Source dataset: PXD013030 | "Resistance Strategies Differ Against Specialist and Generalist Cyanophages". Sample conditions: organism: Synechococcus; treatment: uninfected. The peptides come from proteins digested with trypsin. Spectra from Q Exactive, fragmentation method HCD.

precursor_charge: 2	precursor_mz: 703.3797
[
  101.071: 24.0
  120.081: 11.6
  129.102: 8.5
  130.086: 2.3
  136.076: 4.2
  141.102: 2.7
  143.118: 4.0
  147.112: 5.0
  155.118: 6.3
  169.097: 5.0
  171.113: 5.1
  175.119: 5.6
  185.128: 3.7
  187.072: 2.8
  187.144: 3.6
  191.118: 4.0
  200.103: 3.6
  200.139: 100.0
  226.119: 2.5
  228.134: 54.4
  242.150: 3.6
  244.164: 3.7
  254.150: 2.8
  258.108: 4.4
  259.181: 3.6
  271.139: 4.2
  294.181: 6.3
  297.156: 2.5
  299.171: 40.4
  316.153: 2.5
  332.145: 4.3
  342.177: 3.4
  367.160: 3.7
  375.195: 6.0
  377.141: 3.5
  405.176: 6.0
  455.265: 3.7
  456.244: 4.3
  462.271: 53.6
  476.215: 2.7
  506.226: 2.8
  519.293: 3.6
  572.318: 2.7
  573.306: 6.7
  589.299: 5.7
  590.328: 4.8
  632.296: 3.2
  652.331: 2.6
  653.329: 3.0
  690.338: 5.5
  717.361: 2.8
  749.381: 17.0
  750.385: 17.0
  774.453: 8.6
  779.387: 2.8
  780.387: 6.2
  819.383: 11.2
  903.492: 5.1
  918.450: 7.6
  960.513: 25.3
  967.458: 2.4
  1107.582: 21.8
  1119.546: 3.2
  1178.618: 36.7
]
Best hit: (cam)-AVAFGEALQPAFK
Probability correct: 0.70
Not ruled out: none
Peaks accounted for:
| m/z | ion |
|---|---|
| 101.071 | a1 |
| 120.081 | F immonium |
| 129.102 | y1-H2O |
| 130.086 | y1-NH3 |
| 141.102 | internal PA-CO |
| 143.118 | internal VA-CO |
| 147.112 | y1 |
| 169.097 | internal PA |
| 171.113 | internal VA |
| 185.128 | internal AL |
| 187.072 | internal GE |
| 200.139 | a2 |
| 226.119 | internal QP |
| 228.134 | b2 |
| 242.150 | internal LQ |
| 258.108 | internal GEA |
| 294.181 | y2 |
| 297.156 | internal QPA |
| 299.171 | b3 |
| 405.176 | internal AFGE |
| 462.271 | y4 |
| 573.306 | y5-NH3 |
| 590.328 | y5 |
| 774.453 | y7 |
| 903.492 | y8 |
| 960.513 | y9 |
| 1107.582 | y10 |
| 1178.618 | y11 |